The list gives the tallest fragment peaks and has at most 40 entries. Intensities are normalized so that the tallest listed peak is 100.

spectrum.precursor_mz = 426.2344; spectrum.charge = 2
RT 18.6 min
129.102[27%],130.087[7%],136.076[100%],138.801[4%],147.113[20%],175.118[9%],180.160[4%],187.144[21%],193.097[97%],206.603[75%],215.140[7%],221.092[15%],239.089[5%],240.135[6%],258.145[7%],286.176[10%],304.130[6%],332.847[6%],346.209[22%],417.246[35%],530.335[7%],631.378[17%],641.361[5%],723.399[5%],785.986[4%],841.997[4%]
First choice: GYTLAAQK
P(correct): 99%
Mods: none; Molecular formula: C38H62N10O12; Calculated mass: 850.4549 Da; Error: -0.7 ppm; Explained intensity: 76%; Backbone bonds with an ion: 5 of 7; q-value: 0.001; Residues the ladder does not order: G1-Y2, A6-Q7
Explained peaks: 129.102 [y1-H2O], 130.087 [y1-NH3], 136.076 [Imm-Y], 147.113 [y1], 187.144 [int. TL-CO], 193.097 [a2], 215.140 [int. TL], 221.092 [b2], 258.145 [y2-NH3], 286.176 [int. TLA], 304.130 [b3-H2O], 346.209 [y3], 417.246 [y4], 530.335 [y5], 631.378 [y6]

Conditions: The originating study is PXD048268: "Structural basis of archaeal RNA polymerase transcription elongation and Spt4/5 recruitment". The sample under study is from Pyrococcus furiosus. Sample conditions: strain: HisOnly; material: His-tag affinity eluate from cell lysate; genotype: plasmid expressing 6xHis-tag only; treatment: pulldown bait: His-tag only (control); time: 12 hours growth; medium: half-strength SME with yeast extract, peptone, pyruvate; setting: 95 °C, anaerobic. enzyme=trypsin. The data come from Q Exactive HF.